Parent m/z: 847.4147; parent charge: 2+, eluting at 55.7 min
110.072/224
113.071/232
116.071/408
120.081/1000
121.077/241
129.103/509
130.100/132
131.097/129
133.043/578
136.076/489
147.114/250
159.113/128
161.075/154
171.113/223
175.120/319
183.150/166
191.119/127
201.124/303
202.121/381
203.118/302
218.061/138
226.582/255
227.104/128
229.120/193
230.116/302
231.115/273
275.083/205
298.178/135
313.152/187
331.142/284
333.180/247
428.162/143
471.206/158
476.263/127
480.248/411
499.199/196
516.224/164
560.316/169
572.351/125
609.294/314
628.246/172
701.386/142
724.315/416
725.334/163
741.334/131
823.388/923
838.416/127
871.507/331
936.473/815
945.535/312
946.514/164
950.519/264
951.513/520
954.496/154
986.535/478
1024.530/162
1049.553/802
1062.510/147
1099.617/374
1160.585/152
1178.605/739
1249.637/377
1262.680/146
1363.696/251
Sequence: LGC(cam)NAELIVDEFGEK
Chance of being right: 0.99
Also possible: none in contention
Molecular formula: C73H116N18O26S | Monoisotopic mass: 1692.8029 Da | Backbone bonds with an ion: 12 of 14 | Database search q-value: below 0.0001
Peak labels: 120.081 (immonium F) | 129.103 (y1-H2O+) | 133.043 (immonium C(cam)) | 147.114 (y1+) | 171.113 (b2+) | 218.061 (internal-GC(cam)) | 275.083 (internal-C(cam)N) | 331.142 (b3+) | 333.180 (y3+) | 428.162 (b4-NH3+) | 480.248 (y4+) | 499.199 (b5-NH3+) | 516.224 (b5+) | 609.294 (y5+) | 628.246 (b6-NH3+) | 724.315 (y6+) | 741.334 (b7-NH3+) | 823.388 (y7+) | 838.416 (parent-H2O++) | 936.473 (y8+) | 1049.553 (y9+) | 1160.585 (y10-H2O+) | 1178.605 (y10+) | 1249.637 (y11+) | 1363.696 (y12+)

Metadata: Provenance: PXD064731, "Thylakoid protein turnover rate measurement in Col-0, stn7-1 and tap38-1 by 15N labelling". The sample was sourced from Arabidopsis thaliana. Sample conditions: strain: Col-0; genotype: wild type; treatment: 15N metabolic labelling. The digest was prepared with trypsin. Tandem mass spectra were obtained on Orbitrap Exploris 240 by means of HCD fragmentation.